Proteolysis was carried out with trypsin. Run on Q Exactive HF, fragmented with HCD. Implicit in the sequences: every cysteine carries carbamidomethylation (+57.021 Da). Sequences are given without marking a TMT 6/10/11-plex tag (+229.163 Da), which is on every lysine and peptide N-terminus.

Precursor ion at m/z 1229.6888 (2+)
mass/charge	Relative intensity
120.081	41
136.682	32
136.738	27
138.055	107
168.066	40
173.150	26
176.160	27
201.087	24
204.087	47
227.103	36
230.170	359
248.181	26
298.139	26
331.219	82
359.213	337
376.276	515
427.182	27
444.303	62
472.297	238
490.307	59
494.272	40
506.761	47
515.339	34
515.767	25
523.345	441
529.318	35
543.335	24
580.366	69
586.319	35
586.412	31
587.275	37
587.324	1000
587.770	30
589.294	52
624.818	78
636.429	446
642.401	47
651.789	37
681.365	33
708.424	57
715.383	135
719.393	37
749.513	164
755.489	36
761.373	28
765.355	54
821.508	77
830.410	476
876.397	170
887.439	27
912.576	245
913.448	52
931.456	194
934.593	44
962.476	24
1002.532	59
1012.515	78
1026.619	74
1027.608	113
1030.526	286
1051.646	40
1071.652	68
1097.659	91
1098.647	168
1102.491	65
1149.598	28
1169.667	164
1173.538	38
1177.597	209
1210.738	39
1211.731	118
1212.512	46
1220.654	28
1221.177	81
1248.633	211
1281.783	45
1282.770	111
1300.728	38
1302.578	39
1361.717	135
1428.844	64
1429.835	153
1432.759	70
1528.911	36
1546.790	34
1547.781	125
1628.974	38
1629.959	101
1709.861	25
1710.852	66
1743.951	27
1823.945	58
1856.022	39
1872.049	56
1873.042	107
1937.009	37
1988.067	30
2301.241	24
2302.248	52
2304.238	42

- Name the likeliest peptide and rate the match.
  * ELDQDTVFALANYILFK	very high

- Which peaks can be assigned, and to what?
  376.276 → y1
523.345 → y2
636.429 → y3
749.513 → y4
912.576 → y5
1026.619 → y6
1097.659 → y7
1210.738 → y8
1281.783 → y9
1428.844 → y10
1628.974 → y12
1872.049 → y14
359.213 → b1
472.297 → b2
587.324 → b3
715.383 → b4
830.410 → b5
931.456 → b6
1030.526 → b7
1177.597 → b8
1248.633 → b9
1361.717 → b10
1432.759 → b11
1546.790 → b12
1709.861 → b13
913.448 → b6-H2O
1012.515 → b7-H2O
331.219 → a1
444.303 → a2
1002.532 → a7
1149.598 → a8
1221.177 → parent-NH3^2+
120.081 → imm F
230.170 → cleaved tag
1873.042 → y14 M+1

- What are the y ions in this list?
  y1, y2, y3, y4, y5, y6, y7, y8, y9, y10, y12 and y14.

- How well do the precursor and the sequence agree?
  By calculation the m/z is 1229.6853, which means an error of +2.8 ppm.

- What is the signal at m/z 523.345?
  m/z 523.345 is due to y2, that is, the last 2 residues (FK), charge 1+.

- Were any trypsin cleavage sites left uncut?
  The peptide contains none.